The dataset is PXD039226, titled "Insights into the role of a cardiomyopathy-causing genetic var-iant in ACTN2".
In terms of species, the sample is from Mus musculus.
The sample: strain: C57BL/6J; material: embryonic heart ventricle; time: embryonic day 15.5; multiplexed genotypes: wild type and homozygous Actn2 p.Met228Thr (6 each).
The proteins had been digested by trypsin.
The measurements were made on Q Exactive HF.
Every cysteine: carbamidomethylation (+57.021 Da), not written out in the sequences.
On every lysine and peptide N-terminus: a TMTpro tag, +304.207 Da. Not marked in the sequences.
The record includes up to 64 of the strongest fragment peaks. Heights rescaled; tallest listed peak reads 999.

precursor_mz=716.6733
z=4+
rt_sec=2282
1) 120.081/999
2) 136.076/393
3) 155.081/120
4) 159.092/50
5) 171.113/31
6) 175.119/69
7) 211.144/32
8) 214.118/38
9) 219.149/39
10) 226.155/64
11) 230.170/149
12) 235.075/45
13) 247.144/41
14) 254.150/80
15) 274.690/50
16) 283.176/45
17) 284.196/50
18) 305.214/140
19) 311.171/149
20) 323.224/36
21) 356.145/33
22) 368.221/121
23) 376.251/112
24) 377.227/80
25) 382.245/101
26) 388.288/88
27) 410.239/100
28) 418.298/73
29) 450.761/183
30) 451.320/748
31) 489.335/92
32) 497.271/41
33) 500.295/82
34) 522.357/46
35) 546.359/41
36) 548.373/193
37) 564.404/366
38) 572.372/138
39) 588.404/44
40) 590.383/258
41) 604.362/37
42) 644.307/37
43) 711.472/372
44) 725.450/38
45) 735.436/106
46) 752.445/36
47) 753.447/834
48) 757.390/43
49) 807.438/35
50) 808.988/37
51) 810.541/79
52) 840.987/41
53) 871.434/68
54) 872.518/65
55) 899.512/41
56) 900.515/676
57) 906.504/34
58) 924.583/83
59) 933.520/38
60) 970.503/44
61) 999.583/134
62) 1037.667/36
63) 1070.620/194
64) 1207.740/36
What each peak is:
451.32 → y1
564.40 → y2
711.47 → y3
810.54 → y4
924.58 → y5
1037.67 → y6
840.99 → y13^2+
376.25 → b1
489.34 → b2
590.38 → b3
753.45 → b4
900.52 → b5
999.58 → b6
1070.62 → b7
1207.74 → y8-CH4SO
808.99 → y13-CH4SO^2+
572.37 → b3-H2O
735.44 → b4-H2O
725.45 → a4
872.52 → a5
155.08 → int PG
171.11 → int VA
211.14 → int LP
214.12 → int NV
219.15 → int FV-CO
235.08 → int SM(+15.99)
247.14 → int FV
254.15 → int PGV
284.20 → int VAL
311.17 → int PGVG
410.24 → int PGVGV
497.27 → int PGVGVS
120.08 → immonium F
136.08 → immonium Y
305.21 → tag ion
Possible sequences:
* ALTYFVALPGVGVSM(+15.99)LNVFLK (prob. 95%)
Mods: oxidation on M15; Elemental formula: C124[13C]14H221N25[15N]4O33S; Error: +2.2 ppm; Intensity explained: 77%; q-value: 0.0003; Organism: Mus musculus; Measured neutral mass: 2862.664 Da; Residues whose order the peaks leave open: P9-M15